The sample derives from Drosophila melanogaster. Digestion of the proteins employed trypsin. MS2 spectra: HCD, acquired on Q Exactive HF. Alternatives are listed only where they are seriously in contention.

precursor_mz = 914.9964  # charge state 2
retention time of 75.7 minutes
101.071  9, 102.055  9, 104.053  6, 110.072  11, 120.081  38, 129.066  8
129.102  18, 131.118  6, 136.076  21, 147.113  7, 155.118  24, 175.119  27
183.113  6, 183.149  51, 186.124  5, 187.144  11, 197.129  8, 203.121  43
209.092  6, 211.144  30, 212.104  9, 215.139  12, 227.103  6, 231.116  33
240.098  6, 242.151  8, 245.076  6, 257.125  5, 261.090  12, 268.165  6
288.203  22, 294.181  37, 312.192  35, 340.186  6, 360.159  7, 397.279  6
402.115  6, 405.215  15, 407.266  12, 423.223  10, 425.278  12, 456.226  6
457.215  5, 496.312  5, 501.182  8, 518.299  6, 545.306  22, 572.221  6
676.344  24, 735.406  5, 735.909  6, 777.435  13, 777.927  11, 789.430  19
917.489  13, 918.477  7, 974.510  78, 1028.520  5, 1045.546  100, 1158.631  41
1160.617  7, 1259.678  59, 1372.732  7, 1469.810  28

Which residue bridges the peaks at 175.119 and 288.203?
The gap equals 113.084 and corresponds to leucine or isoleucine (L/I), which has a residue mass of 113.084.

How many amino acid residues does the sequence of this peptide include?
17 residues in total.

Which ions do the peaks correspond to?
175.119,y1 +R
288.203,y2 +L
545.306,y5 +GAE
676.344,y6 +M
789.430,y7 +I
917.489,y8 +Q
974.510,y9 +G
1045.546,y10 +A
1158.631,y11 +I
1259.678,y12 +T
1469.810,y14 +PI
735.406,y14(2+)
231.116,b2 +VM
360.159,b3 +E
457.215,b4 +P
1028.520,y10-NH3
203.121,a2
129.066,AG internal
183.149,PI-CO internal
187.144,IT-CO internal
197.129,IT-H2O internal
209.092,EP-H2O internal
211.144,PI internal
215.139,IT internal
227.103,EP internal
242.151,QI internal
257.125,AGQ internal
261.090,ME internal
294.181,PIT-H2O internal
312.192,PIT internal
340.186,EPI internal
425.278,PITI internal
496.312,PITIA internal
101.071,imm Q
102.055,imm E
104.053,imm M
735.909,y14(2+) iso1

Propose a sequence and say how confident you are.
VMEPITIAGQIMGAELR
Estimated confidence: 90%

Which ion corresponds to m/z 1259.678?
m/z: 1259.678 | Ion: y12 | Description: the last 12 residues (TIAGQIMGAELR), charge 1+

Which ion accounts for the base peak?
m/z 1045.546 is due to y10, that is, the last 10 residues (AGQIMGAELR), charge 1+.

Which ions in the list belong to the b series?
b2, b3 and b4.